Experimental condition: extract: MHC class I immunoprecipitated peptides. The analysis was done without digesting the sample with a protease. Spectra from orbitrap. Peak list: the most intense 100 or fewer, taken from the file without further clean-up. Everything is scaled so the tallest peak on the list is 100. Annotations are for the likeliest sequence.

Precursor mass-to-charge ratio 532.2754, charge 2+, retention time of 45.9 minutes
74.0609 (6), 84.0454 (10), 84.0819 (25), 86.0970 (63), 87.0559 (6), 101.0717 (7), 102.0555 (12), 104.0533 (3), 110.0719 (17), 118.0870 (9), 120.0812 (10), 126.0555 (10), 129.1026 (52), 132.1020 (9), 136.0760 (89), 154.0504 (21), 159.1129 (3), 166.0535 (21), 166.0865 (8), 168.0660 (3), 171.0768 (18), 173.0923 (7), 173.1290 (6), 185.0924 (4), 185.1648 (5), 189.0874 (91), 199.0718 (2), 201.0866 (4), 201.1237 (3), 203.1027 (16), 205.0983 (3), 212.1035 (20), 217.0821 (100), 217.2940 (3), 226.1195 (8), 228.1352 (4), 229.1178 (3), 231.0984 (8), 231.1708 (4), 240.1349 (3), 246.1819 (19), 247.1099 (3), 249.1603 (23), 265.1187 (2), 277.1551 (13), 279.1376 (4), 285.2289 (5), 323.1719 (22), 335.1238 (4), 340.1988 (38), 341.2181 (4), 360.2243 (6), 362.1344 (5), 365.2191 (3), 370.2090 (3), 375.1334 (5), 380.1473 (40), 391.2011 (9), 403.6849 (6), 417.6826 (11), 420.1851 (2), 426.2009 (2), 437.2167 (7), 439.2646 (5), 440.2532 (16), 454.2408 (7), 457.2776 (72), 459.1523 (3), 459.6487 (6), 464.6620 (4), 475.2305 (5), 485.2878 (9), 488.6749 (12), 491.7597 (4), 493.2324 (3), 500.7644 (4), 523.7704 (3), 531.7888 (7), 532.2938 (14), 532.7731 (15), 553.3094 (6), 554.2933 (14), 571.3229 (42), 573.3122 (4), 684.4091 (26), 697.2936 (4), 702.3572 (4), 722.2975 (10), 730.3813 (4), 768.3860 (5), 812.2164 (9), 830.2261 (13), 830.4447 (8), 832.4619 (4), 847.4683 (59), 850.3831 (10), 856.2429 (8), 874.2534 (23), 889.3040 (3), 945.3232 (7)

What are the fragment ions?
y1+ (118.0870); y2+ (246.1819); y3+ (360.2243); y4+ (457.2776); y5+ (571.3229); y6+ (684.4091); y7+ (847.4683); b2+ (217.0821); b3+ (380.1473); b4+ (493.2324); y4-H2O+ (439.2646); y4-NH3+ (440.2532); y5-NH3+ (554.2933); y7-NH3+ (830.4447); b2-H2O+ (199.0718); b3-H2O+ (362.1344); a2+ (189.0874); precursor-NH3++ (523.7704); NP internal (212.1035); LN internal (228.1352); YL-CO internal (249.1603); YL internal (277.1551); PNK internal (340.1988); YLN internal (391.2011); NPNK internal (454.2408); imm. E-H2O (84.0454); imm. K-NH3 (84.0819); imm. L/I (86.0970); imm. N (87.0559); imm. E (102.0555); imm. Y (136.0760)

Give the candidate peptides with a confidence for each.
#1 SEYLNPNKV (confidence 0.99)

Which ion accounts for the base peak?
That peak, m/z 217.0821, is b2+: the first 2 residues (SE), charge 1+.